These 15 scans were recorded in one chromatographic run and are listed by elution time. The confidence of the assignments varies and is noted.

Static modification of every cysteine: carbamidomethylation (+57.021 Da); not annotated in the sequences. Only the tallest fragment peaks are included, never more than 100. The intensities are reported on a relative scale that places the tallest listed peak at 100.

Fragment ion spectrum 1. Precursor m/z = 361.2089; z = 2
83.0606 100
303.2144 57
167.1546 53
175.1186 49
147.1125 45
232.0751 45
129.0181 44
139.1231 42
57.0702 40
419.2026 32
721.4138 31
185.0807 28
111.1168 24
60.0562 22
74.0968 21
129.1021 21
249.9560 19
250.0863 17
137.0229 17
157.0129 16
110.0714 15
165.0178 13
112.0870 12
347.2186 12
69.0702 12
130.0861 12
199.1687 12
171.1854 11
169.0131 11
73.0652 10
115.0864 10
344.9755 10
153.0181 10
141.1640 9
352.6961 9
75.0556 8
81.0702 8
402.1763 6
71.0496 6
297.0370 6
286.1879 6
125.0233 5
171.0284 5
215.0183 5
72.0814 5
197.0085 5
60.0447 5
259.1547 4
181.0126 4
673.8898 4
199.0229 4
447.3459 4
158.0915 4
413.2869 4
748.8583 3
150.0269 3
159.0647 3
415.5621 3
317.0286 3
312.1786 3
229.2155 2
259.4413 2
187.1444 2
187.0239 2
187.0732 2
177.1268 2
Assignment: unassigned
Measured neutral mass: 720.403 Da

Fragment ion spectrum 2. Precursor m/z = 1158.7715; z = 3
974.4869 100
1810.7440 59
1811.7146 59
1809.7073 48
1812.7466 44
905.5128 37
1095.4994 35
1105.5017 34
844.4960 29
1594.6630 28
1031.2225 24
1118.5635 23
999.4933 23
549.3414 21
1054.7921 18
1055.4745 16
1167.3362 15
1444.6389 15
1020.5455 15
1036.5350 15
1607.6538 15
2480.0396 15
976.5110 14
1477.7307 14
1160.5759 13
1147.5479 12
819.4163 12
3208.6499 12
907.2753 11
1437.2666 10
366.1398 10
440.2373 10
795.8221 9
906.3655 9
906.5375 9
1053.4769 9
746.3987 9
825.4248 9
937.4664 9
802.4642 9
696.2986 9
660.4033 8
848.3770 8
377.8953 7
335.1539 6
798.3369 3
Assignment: not identified
Measured neutral mass: 3473.293 Da

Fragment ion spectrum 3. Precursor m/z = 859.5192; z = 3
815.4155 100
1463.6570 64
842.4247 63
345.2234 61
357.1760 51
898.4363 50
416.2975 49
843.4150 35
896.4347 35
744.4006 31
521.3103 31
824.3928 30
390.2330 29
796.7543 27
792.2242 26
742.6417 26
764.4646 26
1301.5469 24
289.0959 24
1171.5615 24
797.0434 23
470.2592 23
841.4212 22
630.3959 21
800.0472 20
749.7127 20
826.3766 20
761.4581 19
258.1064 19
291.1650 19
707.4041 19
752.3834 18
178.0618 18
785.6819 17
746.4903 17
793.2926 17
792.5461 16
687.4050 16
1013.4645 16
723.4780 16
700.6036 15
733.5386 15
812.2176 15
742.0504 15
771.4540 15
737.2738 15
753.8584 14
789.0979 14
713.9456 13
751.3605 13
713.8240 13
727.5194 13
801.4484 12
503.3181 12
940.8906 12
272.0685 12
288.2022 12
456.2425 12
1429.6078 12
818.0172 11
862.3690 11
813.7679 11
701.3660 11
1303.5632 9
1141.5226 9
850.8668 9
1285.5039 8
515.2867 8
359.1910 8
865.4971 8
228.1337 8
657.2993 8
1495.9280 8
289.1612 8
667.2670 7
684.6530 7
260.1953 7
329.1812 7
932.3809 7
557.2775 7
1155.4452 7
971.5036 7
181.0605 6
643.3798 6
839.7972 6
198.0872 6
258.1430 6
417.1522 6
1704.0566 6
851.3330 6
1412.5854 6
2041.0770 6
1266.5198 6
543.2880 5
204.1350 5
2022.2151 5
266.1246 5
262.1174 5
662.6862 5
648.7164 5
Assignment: unidentified
Measured neutral mass: 2575.536 Da

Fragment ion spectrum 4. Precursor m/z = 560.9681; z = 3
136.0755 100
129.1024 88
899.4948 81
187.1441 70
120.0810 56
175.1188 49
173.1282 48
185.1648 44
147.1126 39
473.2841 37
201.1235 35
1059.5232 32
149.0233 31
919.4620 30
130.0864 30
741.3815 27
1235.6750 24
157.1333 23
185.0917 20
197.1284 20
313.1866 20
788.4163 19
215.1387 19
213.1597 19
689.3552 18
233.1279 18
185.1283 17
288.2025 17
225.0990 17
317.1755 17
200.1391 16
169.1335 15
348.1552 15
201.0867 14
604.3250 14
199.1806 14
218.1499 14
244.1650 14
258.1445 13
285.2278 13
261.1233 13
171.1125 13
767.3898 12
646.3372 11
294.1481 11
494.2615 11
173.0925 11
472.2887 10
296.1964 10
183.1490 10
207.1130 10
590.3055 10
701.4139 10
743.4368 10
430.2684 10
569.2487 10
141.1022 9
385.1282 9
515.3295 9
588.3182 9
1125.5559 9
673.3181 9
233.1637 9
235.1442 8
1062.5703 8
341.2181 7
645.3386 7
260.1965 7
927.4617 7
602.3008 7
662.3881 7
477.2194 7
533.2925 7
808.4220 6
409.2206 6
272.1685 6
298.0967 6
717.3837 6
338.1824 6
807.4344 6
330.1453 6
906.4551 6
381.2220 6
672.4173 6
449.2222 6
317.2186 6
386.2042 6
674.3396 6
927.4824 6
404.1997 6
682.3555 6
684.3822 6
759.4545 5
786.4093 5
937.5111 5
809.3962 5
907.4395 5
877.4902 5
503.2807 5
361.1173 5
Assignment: VLAISHCPITDQGLR picked at isotope +1
How sure: high
Close rivals: none
Chemical formula: C72H122N22O22S | Measured neutral mass: 1679.882 Da (M+1 peak)
Labelled peaks: y_1 = 175.1188, y_2 = 288.2025, y_4 = 473.2841, y_6 = 689.3552, y_8 = 899.4948, y_9 = 1059.5232, b_2 = 213.1597, a_2 = 185.1648

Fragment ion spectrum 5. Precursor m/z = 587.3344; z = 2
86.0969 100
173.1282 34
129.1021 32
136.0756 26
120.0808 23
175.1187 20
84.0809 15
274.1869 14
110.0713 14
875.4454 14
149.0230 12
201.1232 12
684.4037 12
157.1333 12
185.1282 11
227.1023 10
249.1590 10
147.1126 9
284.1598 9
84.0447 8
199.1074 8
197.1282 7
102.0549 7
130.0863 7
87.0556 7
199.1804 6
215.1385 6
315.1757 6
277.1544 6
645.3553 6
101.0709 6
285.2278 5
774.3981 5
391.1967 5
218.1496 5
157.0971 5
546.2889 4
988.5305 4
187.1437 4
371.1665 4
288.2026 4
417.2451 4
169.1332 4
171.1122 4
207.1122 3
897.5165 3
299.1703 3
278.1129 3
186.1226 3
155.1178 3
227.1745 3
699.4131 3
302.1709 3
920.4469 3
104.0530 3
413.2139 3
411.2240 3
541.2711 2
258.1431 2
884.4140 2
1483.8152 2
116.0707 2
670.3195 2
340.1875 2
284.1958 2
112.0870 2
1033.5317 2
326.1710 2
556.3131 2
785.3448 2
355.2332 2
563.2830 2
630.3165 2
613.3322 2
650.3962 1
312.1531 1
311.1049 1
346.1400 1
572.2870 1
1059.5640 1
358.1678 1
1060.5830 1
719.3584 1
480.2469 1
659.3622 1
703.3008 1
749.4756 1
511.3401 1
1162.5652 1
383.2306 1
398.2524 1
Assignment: LAITEVELER picked at isotope +1
How sure: high
Close rivals: none
Chemical formula: C51H89N13O18 | Measured neutral mass: 1172.654 Da (M+1 peak)
Labelled peaks: y_1 = 175.1187, y_3 = 417.2451, y_4 = 546.2889, y_5 = 645.3553, y_6 = 774.3981, y_7 = 875.4454, y_8 = 988.5305, y_9 = 1059.5640, b_2 = 185.1282, a_2 = 157.1333, Imm-E-H2O = 84.0447, Imm-L/I = 86.0969, Imm-E = 102.0549, Imm-R-NH3 = 112.0870

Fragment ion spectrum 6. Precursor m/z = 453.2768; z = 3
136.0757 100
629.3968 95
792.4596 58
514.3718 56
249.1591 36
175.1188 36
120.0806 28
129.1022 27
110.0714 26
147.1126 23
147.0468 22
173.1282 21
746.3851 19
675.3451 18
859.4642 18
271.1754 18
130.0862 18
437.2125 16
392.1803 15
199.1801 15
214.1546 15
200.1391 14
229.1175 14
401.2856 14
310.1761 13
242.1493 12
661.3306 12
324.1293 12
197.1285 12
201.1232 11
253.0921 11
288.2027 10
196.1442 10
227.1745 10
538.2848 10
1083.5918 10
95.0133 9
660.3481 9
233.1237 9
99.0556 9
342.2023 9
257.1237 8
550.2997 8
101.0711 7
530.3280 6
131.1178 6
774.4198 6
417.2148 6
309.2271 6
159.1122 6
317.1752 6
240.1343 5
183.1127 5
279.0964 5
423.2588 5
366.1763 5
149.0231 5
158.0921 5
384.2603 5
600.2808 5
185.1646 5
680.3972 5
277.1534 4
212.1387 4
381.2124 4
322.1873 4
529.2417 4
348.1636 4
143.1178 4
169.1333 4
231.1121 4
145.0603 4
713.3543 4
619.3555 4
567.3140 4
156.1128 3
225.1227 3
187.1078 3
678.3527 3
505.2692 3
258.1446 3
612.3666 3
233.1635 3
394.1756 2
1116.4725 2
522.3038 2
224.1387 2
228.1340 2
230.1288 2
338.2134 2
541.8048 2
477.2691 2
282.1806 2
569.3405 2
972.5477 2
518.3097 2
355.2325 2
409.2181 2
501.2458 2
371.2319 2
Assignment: no confident match
Measured neutral mass: 1356.809 Da
Seems to contain ions of: GSIQILAHDLYK [z=3] - b_2 = 145.0603, y_1 = 147.1126, b_3 = 258.1446, y_2 = 310.1761, y_3 = 423.2588, y_4 = 538.2848, y_5 = 675.3451, y_6 = 746.3851, y_7 = 859.4642, y_8 = 972.5477

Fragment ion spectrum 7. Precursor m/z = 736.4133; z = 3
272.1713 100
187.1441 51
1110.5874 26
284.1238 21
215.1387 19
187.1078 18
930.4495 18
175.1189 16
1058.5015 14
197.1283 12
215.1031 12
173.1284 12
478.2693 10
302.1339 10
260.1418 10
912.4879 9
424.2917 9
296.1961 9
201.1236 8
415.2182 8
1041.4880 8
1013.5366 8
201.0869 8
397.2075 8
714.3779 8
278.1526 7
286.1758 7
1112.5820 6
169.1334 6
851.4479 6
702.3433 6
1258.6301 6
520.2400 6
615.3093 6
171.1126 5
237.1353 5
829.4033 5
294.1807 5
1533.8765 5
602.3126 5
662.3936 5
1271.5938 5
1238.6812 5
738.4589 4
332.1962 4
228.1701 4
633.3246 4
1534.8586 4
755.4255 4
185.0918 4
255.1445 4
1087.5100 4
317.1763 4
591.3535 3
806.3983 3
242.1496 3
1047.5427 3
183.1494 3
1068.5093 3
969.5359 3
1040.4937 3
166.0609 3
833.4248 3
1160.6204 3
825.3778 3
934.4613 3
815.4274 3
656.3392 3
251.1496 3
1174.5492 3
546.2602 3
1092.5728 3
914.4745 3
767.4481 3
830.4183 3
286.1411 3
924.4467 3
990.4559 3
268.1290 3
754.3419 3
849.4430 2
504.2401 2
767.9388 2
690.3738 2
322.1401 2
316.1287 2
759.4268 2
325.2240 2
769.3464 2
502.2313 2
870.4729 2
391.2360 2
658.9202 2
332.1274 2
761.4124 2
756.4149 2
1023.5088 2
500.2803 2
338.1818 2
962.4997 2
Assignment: TLAEMKPVVKPTSYAISLMK
How sure: very high
Close rivals: none
Chemical formula: C100H171N23O28S2 | Measured neutral mass: 2206.218 Da
Labelled peaks: y_2 = 278.1526, y_3 = 391.2360, y_4 = 478.2693, y_5 = 591.3535, y_6 = 662.3936, y_8 = 912.4879, y_9 = 1013.5366, y_10 = 1110.5874, y_11 = 1238.6812, y_14 = 1533.8765, y_14 2+ = 767.4481, b_2 = 215.1387, b_3 = 286.1758, b_4 = 415.2182, b_5 = 546.2602, b_8 = 870.4729, b_9 = 969.5359, y_2-H2O = 260.1418, y_10-H2O = 1092.5728, b_2-H2O = 197.1283, b_4-H2O = 397.2075, b_6-H2O = 656.3392, a_2 = 187.1441, int PTS-H2O = 268.1290, int PTS = 286.1411, int PVV = 296.1961, int SYA = 322.1401, int KPV = 325.2240, int AEM = 332.1274, int KPVV = 424.2917, int PTSYA = 520.2400, int PTSYAI = 633.3246

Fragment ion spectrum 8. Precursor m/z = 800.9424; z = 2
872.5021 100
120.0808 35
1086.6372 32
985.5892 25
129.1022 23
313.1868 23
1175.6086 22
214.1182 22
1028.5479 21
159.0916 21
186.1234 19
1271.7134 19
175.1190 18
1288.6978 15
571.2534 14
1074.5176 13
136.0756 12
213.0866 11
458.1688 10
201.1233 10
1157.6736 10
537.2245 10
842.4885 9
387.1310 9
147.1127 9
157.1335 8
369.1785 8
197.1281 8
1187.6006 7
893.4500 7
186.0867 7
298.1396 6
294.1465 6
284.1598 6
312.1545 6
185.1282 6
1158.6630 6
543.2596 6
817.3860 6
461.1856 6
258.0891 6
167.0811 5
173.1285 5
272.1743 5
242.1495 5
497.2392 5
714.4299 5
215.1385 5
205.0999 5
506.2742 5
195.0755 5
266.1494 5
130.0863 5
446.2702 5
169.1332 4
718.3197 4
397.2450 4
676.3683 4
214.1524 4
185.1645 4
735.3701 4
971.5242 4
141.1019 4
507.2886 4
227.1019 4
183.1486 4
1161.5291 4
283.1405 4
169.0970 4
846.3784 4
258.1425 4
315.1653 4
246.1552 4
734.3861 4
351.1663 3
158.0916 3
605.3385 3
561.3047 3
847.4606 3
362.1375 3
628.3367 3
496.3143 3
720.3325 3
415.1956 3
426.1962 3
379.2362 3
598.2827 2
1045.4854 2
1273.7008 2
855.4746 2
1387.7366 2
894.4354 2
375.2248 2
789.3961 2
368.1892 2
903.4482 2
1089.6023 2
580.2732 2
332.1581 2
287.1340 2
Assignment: unidentified
Measured neutral mass: 1599.870 Da

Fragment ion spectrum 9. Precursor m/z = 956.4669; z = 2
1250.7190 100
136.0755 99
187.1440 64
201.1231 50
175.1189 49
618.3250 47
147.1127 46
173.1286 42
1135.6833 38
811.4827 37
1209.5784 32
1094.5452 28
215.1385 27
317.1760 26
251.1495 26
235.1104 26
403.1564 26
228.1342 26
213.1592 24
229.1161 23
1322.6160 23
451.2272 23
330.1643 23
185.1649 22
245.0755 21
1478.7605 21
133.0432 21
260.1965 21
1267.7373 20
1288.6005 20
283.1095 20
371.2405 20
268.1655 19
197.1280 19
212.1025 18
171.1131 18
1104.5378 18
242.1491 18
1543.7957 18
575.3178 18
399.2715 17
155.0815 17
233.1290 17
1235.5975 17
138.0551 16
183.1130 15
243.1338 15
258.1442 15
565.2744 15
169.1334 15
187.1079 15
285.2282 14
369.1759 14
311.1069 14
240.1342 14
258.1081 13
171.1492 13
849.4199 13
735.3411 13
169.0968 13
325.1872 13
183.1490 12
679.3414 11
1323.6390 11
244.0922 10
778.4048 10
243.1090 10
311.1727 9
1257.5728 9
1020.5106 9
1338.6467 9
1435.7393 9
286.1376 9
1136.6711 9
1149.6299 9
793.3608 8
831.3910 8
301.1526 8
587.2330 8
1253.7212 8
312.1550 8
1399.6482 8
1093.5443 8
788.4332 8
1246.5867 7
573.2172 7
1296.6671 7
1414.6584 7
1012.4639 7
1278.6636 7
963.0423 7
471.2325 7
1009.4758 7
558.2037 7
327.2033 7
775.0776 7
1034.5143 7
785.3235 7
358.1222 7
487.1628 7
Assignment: not identified
Measured neutral mass: 1910.919 Da

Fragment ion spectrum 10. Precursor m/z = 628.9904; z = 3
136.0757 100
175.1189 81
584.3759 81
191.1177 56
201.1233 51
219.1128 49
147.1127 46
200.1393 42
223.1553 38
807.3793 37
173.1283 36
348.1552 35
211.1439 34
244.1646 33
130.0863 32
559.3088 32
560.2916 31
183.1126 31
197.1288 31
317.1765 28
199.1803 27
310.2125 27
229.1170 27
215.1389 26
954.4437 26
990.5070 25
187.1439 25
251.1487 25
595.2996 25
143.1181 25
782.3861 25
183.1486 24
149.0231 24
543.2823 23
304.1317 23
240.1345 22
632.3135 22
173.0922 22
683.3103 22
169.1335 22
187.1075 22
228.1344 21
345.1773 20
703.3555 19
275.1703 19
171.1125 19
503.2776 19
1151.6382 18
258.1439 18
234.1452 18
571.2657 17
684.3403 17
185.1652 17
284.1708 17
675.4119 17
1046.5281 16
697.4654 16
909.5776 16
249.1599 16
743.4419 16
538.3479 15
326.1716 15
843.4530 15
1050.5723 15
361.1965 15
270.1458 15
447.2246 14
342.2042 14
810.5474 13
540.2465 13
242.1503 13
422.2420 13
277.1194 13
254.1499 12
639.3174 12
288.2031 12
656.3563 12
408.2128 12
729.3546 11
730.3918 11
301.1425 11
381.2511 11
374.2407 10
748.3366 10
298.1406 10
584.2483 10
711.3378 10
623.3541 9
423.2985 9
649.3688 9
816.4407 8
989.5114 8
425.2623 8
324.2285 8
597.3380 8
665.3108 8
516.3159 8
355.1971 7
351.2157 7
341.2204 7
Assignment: VPSHFDVISCLNLLDR
How sure: moderate
Close rivals: none
Measured neutral mass: 1883.949 Da
Labelled peaks: y_1 = 175.1189, y_4 = 516.3159, y_6 = 743.4419, y_8 = 990.5070, b_2 = 197.1288, b_6 = 683.3103, b_7 = 782.3861, b_6-H2O = 665.3108, a_2 = 169.1335

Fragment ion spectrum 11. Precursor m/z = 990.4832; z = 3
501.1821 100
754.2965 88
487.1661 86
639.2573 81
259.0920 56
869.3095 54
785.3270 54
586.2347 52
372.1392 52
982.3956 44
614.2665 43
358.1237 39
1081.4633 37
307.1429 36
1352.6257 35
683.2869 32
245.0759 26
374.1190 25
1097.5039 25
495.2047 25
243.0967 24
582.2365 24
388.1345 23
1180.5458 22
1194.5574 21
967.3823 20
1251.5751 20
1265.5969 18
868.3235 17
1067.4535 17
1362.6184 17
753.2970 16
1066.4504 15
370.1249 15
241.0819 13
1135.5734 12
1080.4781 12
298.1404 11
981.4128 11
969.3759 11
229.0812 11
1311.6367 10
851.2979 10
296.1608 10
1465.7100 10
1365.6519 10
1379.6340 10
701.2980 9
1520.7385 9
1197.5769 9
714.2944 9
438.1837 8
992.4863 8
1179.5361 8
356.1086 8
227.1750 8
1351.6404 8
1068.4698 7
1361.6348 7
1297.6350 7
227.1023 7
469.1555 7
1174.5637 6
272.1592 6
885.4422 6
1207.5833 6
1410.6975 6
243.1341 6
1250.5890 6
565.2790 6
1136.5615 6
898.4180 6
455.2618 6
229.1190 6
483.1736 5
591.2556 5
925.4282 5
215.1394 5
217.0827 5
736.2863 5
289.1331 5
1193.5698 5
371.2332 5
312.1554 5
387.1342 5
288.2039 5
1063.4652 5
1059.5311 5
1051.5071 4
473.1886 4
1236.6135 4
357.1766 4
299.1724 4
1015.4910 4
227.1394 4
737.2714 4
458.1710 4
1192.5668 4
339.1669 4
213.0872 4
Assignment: not identified
Measured neutral mass: 2968.428 Da

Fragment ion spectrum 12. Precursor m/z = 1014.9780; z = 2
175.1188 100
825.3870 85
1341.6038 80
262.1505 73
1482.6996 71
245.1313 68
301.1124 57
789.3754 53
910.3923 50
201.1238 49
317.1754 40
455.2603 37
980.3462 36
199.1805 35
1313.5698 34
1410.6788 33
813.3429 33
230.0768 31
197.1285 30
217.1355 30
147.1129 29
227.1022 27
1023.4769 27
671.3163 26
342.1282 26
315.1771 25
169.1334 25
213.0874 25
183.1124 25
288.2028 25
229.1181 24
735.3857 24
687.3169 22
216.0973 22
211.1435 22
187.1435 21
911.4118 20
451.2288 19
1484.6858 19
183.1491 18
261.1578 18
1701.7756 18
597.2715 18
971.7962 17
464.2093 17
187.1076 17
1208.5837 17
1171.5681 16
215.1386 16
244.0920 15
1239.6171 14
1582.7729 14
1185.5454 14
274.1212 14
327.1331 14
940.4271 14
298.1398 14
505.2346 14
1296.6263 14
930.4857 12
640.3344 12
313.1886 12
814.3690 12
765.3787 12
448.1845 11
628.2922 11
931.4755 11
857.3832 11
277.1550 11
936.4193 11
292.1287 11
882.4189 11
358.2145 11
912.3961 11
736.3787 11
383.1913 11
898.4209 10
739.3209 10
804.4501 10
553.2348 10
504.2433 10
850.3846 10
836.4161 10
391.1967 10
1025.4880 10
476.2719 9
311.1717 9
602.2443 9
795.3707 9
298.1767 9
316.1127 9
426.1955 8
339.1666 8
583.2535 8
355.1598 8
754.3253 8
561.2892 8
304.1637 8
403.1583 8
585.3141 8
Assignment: unassigned
Measured neutral mass: 2027.941 Da

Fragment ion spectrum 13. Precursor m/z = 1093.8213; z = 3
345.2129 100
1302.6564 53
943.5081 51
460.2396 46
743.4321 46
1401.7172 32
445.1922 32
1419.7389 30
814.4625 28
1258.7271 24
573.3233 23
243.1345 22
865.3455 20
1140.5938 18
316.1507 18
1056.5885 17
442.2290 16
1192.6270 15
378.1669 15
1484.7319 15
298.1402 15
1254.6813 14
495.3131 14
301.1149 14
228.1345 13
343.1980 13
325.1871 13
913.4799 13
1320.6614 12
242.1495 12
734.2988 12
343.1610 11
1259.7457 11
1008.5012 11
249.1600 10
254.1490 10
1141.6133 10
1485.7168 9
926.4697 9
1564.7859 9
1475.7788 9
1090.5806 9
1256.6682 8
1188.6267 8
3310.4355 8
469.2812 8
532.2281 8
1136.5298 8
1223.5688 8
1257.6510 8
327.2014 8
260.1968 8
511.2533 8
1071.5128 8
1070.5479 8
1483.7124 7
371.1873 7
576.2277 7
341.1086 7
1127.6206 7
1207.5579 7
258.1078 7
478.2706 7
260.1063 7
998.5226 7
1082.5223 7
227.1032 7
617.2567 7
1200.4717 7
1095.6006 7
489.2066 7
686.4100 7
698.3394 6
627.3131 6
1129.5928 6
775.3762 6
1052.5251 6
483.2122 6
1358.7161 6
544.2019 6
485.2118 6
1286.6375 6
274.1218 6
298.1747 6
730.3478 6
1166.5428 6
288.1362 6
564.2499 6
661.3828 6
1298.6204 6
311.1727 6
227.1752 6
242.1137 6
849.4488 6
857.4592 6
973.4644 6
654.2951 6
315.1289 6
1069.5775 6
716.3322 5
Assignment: VMGM[Oxidation]GQNM[Oxidation]GYDAQNDAYVDMIEAGIIDPTK
How sure: moderate
Close rivals: VM[Oxidation]GMGQNM[Oxidation]GYDAQNDAYVDMIEAGIIDPTK (very low)
These differ only in where the modification sits.
Measured neutral mass: 3278.442 Da
Labelled peaks (top candidate): y_3 = 345.2129, y_4 = 460.2396, y_5 = 573.3233, y_6 = 686.4100, y_7 = 743.4321, y_8 = 814.4625, y_9 = 943.5081, y_10 = 1056.5885, y_12 = 1302.6564, y_13 = 1401.7172, y_14 = 1564.7859, b_3 = 288.1362, b_7 = 734.2988, y_3-H2O = 327.2014, y_4-H2O = 442.2290, y_9-NH3 = 926.4697, int AGI = 242.1495, int EAG = 258.1078, int NDA = 301.1149, int DAQ = 315.1289, int YVD = 378.1669

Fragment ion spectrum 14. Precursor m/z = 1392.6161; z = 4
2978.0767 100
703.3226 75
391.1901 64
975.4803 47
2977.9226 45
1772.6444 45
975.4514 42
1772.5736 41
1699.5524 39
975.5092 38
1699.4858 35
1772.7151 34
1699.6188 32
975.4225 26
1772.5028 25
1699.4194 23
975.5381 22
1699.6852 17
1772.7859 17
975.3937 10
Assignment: no confident match
Measured neutral mass: 5566.435 Da

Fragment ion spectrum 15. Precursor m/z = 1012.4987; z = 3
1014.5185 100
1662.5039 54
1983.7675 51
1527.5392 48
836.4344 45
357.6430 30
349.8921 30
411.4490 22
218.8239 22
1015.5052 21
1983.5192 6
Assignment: no peptide assigned
Measured neutral mass: 3034.474 Da

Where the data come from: Taxon: Schistosoma mansoni. Digestion enzyme: trypsin.